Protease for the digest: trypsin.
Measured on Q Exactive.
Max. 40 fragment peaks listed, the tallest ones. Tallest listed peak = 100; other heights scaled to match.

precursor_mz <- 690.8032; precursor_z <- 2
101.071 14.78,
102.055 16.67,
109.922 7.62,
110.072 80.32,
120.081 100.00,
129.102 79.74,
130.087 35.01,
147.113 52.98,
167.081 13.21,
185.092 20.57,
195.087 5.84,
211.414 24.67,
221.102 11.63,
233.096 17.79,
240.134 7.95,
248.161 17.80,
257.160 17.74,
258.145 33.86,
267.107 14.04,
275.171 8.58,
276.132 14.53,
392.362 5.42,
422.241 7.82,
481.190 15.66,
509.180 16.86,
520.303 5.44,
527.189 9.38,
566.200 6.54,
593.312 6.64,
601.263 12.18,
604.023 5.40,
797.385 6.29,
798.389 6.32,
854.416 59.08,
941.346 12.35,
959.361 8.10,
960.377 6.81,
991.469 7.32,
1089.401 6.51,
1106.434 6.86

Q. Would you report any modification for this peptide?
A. No, nothing to report.

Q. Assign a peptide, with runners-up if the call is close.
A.
1. EMEHGGFGNFQK (0.99)

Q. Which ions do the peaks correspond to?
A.
101.07 → immonium Q
102.06 → a1
110.07 → immonium H
120.08 → immonium F
129.10 → y1-H2O
130.09 → y1-NH3
147.11 → y1
195.09 → internal HG
233.10 → a2
257.16 → y2-H2O
258.15 → y2-NH3
267.11 → internal EH
275.17 → y2
276.13 → internal FQ
422.24 → y3
509.18 → b4-H2O
527.19 → b4
566.20 → b5-H2O
593.31 → y5
797.39 → y7
798.39 → y7 M+1
854.42 → y8
941.35 → b9-H2O
959.36 → b9
991.47 → y9
1089.40 → b10-NH3
1106.43 → b10

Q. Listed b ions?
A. b4, b9 and b10.

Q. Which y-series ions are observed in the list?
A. y1, y2, y3, y5, y7, y8 and y9.